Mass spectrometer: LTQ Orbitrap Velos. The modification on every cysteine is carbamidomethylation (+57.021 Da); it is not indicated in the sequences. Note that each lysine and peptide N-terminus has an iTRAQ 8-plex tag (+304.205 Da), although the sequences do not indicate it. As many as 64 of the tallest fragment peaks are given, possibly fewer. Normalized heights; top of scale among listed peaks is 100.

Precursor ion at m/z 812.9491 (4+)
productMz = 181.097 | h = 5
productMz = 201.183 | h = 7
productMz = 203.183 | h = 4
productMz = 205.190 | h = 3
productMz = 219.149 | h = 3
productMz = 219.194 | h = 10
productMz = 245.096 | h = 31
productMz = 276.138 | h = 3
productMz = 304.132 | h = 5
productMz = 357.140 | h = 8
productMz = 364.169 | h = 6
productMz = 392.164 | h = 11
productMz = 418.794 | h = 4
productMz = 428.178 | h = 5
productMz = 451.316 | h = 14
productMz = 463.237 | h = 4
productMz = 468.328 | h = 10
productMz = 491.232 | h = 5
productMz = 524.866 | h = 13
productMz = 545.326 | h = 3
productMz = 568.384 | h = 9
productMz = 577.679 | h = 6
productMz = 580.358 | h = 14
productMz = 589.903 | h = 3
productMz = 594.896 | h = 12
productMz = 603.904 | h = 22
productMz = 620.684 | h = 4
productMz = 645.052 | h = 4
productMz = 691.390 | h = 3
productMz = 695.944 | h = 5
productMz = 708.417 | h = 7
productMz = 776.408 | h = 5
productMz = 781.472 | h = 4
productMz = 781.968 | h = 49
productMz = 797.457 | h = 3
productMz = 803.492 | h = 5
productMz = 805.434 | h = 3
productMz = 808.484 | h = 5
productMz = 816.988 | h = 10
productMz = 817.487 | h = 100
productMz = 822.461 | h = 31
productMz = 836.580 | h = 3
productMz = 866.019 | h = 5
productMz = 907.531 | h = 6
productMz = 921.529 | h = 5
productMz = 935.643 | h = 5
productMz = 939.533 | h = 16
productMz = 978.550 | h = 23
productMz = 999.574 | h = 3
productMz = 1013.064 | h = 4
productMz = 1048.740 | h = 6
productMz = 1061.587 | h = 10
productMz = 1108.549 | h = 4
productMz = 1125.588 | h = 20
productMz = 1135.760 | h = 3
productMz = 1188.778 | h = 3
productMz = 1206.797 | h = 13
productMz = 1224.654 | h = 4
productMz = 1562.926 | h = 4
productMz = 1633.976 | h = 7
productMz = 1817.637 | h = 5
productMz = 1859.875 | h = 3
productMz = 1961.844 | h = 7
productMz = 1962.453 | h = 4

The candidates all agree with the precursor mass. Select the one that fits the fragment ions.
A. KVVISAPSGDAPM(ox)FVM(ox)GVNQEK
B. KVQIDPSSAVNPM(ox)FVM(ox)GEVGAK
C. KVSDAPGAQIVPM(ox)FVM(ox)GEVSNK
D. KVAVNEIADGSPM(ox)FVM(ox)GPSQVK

Answer A: KVVISAPSGDAPM(ox)FVM(ox)GVNQEK.

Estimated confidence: probable, 95%
What each peak is: 245.096 = int. PM(ox), 304.132 = int. VM(ox)G, 357.140 = int. PSGD, 392.164 = int. PM(ox)F, 418.794 = b2 2+, 428.178 = int. PSGDA, 451.316 = y1, 468.328 = b3 2+, 491.232 = int. PM(ox)FV, 524.866 = b4 2+, 568.384 = b5 2+, 580.358 = y2, 594.896 = b6-H2O 2+, 603.904 = b6 2+, 691.390 = y3-NH3, 695.944 = b8 2+, 708.417 = y3, 781.968 = b10 2+, 805.434 = y4-NH3, 808.484 = b11-H2O 2+, 817.487 = b11 2+, 822.461 = y4, 836.580 = b2, 866.019 = b12 2+, 921.529 = y5, 935.643 = b3, 939.533 = b13 2+, 978.550 = y6, 1013.064 = b14 2+, 1048.740 = b4, 1061.587 = y7-CH4SO, 1108.549 = y7-NH3, 1125.588 = y7, 1135.760 = b5, 1188.778 = b6-H2O, 1206.797 = b6, 1224.654 = y8, 1562.926 = b10, 1633.976 = b11